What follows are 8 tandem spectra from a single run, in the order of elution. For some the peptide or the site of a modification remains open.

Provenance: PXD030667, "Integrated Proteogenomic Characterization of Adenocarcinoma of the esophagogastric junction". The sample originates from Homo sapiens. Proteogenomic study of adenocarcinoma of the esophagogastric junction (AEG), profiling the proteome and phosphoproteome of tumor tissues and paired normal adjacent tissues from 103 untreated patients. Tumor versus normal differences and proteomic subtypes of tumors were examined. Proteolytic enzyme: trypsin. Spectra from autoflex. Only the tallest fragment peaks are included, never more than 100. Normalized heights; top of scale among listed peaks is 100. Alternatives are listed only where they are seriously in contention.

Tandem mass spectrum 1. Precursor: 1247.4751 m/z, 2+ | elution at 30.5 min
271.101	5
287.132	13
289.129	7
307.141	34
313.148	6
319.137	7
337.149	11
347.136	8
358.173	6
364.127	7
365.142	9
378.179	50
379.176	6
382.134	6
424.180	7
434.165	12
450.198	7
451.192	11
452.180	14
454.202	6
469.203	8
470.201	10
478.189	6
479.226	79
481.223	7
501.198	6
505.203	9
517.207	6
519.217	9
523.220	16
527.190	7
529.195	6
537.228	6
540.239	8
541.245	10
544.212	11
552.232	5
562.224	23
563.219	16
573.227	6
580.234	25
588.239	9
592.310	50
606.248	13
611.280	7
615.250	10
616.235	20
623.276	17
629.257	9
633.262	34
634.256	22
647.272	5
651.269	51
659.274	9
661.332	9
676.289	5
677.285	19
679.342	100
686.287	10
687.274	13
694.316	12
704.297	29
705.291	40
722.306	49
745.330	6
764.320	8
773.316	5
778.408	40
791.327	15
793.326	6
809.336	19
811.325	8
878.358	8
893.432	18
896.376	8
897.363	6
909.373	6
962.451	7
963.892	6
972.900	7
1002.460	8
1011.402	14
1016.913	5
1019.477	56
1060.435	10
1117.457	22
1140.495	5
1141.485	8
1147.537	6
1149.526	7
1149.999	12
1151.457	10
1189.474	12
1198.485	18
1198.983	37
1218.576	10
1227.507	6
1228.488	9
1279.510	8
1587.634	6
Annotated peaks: no assignments
Call: not identified

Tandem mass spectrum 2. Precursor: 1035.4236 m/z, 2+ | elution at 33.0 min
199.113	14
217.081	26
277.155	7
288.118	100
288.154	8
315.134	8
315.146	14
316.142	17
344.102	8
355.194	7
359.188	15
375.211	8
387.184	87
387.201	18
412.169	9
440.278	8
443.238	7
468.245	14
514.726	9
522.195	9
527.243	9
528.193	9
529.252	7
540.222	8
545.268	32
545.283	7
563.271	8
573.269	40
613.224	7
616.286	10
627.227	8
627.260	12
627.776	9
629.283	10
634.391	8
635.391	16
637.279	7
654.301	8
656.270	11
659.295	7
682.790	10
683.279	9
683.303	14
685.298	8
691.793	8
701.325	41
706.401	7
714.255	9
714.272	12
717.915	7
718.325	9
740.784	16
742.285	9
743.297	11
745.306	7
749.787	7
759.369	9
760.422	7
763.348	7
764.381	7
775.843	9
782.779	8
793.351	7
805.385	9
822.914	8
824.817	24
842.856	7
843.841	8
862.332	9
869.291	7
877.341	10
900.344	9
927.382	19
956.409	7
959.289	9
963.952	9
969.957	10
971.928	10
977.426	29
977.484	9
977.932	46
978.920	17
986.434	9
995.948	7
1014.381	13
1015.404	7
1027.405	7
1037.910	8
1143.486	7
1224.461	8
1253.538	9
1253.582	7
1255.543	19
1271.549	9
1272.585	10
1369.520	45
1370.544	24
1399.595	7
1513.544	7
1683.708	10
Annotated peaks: 627.227 y5, 714.272 y6 +S, 877.341 y7 +Y, 1014.381 y8 +H, 1369.520 y11 +PEE, 927.382 y15 2+, 217.081 b2 +SE, 288.118 b3 +A, 387.184 b4 +V, 573.269 b5 +W, 701.325 b6 +Q, 355.194 y3-H2O, 522.195 y4-H2O, 529.252 y5-H3PO4, 616.286 y6-H3PO4, 1271.549 y11-H3PO4, 1399.595 y12-H3PO4, 740.784 y12-NH3 2+, 793.351 y13-H3PO4 2+, 683.303 b6-H2O, 359.188 a4, 545.268 a5, 986.434 precursor-H3PO4 2+, 656.270 int PEEHY, 743.297 int PEEHYS
Call: SEAVWQPEEHYSSS[+79.9663]PEK
Confidence in the match: 85%
Runners-up: SEAVWQPEEHYSS[+79.9663]SPEK 10%
Localization is not certain.
Chemical formula: C87H125N22O35P | Monoisotopic mass: 2068.8415 Da | Protein match: DmX-like protein 1 (DMXL1, Q9Y485)

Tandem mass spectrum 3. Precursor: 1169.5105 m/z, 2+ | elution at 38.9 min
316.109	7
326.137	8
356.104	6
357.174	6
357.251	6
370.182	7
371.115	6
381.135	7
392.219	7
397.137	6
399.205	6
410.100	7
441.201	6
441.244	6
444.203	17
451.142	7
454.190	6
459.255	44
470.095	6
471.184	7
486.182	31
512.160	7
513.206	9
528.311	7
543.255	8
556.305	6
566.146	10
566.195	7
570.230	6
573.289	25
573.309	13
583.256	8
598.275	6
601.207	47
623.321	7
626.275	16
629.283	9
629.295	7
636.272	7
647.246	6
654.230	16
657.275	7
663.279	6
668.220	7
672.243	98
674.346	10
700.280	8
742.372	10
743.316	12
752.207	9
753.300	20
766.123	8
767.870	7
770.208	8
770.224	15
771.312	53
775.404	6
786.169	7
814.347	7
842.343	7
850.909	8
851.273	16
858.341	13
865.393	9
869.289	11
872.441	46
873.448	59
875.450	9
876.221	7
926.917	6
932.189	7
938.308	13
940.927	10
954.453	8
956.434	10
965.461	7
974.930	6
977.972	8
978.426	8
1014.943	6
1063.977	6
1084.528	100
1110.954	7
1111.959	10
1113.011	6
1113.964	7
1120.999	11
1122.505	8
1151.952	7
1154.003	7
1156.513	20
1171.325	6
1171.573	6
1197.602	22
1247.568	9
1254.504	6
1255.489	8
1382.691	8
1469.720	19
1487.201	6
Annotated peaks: 459.255 y5, 573.309 y6 +N, 674.346 y7 +T, 775.404 y8 +T, 872.441 y9 +P, 1084.528 y11 +PD, 1197.602 y12 +L, 1382.691 y14 +GQ, 1469.720 y15 +S, 977.972 y20 2+, 770.224 b7, 869.289 b8 +V, 1254.504 b12, 441.244 y5-H2O, 486.182 b5-H3PO4, 566.146 b5-H2O, 601.207 b6-H3PO4, 672.243 b7-H3PO4, 752.207 b7-H2O, 771.312 b8-H3PO4, 851.273 b8-H2O, 858.341 b9-H3PO4, 938.308 b9-H2O, 1156.513 b12-H3PO4, 626.275 int PDPTTN
Call: S[+79.9663]DTEADAVSGQLPDPTTNPSAGK
Confidence in the match: 50%
Runners-up: SDT[+79.9663]EADAVSGQLPDPTTNPSAGK 45%
Localization is not certain.
Protein match: Leucine-rich repeat-containing protein 47 (LRRC47, Q8N1G4)

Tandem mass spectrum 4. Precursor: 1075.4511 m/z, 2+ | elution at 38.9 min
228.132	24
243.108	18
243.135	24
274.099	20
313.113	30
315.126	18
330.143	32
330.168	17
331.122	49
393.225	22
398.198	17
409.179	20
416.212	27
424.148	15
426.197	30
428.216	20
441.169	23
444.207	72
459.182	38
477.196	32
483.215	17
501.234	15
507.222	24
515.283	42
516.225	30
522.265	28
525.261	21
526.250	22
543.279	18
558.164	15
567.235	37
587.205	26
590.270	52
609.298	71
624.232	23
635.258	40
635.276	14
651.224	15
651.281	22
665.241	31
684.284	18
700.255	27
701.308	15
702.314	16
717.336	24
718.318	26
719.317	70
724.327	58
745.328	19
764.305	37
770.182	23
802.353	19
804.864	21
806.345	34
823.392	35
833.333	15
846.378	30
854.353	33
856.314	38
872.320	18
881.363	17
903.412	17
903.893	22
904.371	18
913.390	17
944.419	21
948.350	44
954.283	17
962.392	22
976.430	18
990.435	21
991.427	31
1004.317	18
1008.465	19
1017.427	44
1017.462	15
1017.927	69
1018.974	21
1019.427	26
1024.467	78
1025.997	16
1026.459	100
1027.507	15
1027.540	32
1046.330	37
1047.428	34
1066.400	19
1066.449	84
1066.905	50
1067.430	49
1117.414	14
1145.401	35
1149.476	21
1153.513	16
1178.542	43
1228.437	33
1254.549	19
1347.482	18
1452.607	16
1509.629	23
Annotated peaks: 393.225 y3 +FAR, 522.265 y4 +E, 609.298 y5 +S, 724.327 y6 +D, 823.392 y7 +V, 1024.467 y9 +SN, 1153.513 y10 +E, 1254.549 y11 +T, 228.132 b2 +LN, 444.207 b4 +SE, 543.279 b5 +V, 1452.607 y13-H3PO4, 1509.629 y14-H3PO4, 804.864 y15-H3PO4 2+, 426.197 b4-H2O, 525.261 b5-H2O, 526.250 b5-NH3, 416.212 a4, 515.283 a5, 1026.459 precursor-H3PO4 2+, 1066.449 precursor-H2O 2+, 313.113 int NSE-H2O, 331.122 int NSE
Call: LNSEVGS[+79.9663]ETESNVDSEFAR
Confidence in the match: 95%
Chemical formula: C84H133N24O40P | Monoisotopic mass: 2148.8849 Da | Protein match: Dystrobrevin alpha (DTNA, Q9Y4J8)

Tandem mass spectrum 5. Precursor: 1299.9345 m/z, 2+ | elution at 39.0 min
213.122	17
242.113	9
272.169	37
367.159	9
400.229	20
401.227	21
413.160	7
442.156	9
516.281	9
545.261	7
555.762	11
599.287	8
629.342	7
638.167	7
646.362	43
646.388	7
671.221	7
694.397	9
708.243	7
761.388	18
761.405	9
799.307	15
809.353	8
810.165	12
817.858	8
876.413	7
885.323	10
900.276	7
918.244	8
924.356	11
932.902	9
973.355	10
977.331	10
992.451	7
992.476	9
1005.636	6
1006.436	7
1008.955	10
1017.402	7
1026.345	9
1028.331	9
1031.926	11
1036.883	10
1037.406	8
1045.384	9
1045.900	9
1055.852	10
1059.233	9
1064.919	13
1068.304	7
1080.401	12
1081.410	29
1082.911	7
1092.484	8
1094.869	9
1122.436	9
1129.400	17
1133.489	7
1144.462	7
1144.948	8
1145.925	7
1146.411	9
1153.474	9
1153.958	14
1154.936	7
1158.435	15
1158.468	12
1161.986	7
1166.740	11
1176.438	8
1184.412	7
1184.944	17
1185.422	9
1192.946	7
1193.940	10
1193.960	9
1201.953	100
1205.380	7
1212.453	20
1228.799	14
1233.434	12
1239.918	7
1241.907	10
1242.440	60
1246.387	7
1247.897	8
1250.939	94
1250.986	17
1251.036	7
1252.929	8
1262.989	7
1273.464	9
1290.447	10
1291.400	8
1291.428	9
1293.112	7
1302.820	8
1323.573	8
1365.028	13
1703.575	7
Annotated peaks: 272.169 y2 +PR, 400.229 y3 +Q, 646.362 y5 +FV, 761.388 y6 +D, 876.413 y7 +D, 1158.435 y9 +S[+79.9663]D, 1273.464 y10 +D, 1045.900 y17-H3PO4 2+, 1129.400 y18-H3PO4 2+, 442.156 b4-H3PO4, 671.221 b6-H3PO4, 799.307 b7-H3PO4, 1026.345 b8-H2O, 1250.939 precursor-H3PO4 2+, 1291.400 precursor-NH3 2+
Call: NES[+79.9663]EDNKFS[+79.9663]DDS[+79.9663]DDDFVQPR
Confidence in the match: 90%
Chemical formula: C96H142N27O52P3 | Monoisotopic mass: 2597.8510 Da | Protein match: Transcription intermediary factor 1-alpha (TRIM24, O15164)

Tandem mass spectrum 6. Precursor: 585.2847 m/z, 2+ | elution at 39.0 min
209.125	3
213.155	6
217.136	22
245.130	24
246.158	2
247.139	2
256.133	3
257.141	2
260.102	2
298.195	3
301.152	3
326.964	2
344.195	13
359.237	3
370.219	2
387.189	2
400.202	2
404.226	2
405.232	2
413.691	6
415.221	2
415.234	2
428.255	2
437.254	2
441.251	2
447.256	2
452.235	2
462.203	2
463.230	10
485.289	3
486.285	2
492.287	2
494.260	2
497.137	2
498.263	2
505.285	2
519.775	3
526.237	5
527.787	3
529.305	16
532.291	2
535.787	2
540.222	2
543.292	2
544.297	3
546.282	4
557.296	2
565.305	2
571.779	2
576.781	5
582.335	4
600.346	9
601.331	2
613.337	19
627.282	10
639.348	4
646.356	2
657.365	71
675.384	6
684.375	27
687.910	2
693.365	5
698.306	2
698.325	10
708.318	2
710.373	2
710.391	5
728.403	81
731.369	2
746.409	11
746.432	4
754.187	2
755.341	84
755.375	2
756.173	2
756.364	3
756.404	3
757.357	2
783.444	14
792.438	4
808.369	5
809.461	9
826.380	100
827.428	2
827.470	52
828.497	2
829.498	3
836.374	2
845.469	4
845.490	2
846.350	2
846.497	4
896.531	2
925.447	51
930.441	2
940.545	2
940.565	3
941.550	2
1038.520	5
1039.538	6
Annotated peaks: 246.158 y2 +AR, 359.237 y3 +I, 526.237 y4 +S[+79.9663], 627.282 y5 +T, 698.325 y6 +A, 755.341 y7 +G, 826.380 y8 +A, 413.691 y8 2+, 925.447 y9 +V, 463.230 y9 2+, 1038.520 y10 +L, 519.775 y10 2+, 245.130 b2 +ML, 344.195 b3 +V, 415.234 b4 +A, 543.292 b6 +GA, 428.255 y4-H3PO4, 529.305 y5-H3PO4, 600.346 y6-H3PO4, 657.365 y7-H3PO4, 728.403 y8-H3PO4, 808.369 y8-H2O, 827.470 y9-H3PO4, 940.565 y10-H3PO4, 217.136 a2, 576.781 precursor-NH3 2+
Call: MLVAGATS[+79.9663]IAR
Confidence in the match: 98%
Chemical formula: C46H85N14O17PS | Monoisotopic mass: 1168.5675 Da | Protein match: Vinculin (VCL, P18206)

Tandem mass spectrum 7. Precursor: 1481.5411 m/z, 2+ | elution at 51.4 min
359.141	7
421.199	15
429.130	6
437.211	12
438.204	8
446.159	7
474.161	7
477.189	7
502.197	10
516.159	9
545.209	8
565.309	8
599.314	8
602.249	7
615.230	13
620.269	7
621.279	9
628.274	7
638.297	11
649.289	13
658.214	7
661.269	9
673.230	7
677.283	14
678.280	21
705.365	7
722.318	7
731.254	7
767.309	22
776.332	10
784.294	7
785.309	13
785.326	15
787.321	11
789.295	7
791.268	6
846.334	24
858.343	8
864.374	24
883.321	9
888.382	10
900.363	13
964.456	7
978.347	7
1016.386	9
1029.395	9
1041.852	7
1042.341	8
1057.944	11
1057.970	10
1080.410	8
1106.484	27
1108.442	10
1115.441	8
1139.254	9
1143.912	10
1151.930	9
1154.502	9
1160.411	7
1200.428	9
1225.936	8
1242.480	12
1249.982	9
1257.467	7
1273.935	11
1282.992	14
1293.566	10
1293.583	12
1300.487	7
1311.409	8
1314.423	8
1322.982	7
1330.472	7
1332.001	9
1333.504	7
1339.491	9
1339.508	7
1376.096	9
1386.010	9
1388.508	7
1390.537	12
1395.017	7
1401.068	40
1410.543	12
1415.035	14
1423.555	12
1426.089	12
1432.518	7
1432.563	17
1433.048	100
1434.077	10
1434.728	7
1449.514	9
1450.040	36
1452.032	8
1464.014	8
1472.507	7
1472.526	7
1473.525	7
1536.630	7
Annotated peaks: 437.211 y3 +FDR, 638.297 y5 +SN, 785.326 y6 +M[+15.9949], 900.363 y7 +D, 1029.395 y8 +E, 1311.409 y10 +S[+79.9663]D, 1200.428 y18 2+, 1257.467 y19 2+ +N, 1388.508 y21 2+ +DF, 677.283 b6, 1106.484 b9 +WKD, 1536.630 b12 +WED, 620.269 y5-H2O, 767.309 y6-H2O, 883.321 y7-NH3, 1041.852 y16-NH3 2+, 1339.508 y21-H3PO4 2+, 846.334 b7-NH3, 1432.563 precursor-H3PO4 2+, 1472.526 precursor-H2O 2+
Call: SVDFNNWKDWEDDS[+79.9663]DEDM[+15.9949]SNFDR
Confidence in the match: 99%
Chemical formula: C121H165N32O52PS | Monoisotopic mass: 2961.0709 Da | Protein match: Prostaglandin E synthase 3 (PTGES3, Q15185)

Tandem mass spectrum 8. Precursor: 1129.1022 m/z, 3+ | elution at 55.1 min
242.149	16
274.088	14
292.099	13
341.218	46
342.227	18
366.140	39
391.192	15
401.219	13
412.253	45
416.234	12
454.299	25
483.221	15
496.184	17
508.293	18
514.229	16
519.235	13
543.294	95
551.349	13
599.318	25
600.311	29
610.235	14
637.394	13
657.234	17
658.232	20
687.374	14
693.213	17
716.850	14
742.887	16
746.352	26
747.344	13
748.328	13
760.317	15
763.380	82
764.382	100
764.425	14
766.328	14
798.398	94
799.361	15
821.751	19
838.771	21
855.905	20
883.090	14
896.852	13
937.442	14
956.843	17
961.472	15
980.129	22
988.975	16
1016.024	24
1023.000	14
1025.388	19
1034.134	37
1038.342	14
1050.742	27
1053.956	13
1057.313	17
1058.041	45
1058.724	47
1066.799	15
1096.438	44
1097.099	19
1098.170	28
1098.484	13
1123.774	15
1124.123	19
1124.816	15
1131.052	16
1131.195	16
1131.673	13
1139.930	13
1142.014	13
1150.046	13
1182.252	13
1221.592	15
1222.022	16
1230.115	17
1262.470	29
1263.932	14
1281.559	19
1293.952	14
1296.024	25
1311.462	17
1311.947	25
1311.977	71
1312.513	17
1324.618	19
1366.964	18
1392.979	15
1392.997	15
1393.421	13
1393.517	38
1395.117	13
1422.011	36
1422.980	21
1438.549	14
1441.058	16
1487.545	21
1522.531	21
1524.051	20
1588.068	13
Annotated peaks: 838.771 y13 2+, 1311.462 y22 2+, 1392.997 y23 2+ +Y, 1522.531 y26 2+ +AMG, 341.218 b3 +VLQ, 412.253 b4 +A, 543.294 b5 +M, 600.311 b6 +G, 763.380 b7 +Y, 961.472 b9 +PT, 1262.470 y22-H3PO4 2+, 746.352 b7-NH3, 764.382 b7 isotope
Call: VLQAMGYPTGFDADIEC[+57.0215]MSSDEKS[+79.9663]DNES[+79.9663]K selected as M+1
Confidence in the match: 35%
Runners-up: VLQAMGYPTGFDADIEC[+57.0215]MS[+79.9663]SDEKSDNES[+79.9663]K selected as M+1 10%; VLQAMGYPTGFDADIEC[+57.0215]MSS[+79.9663]DEKSDNES[+79.9663]K selected as M+1 10%; VLQAMGYPTGFDADIEC[+57.0215]MS[+79.9663]SDEKS[+79.9663]DNESK selected as M+1 5%
Localization is not certain.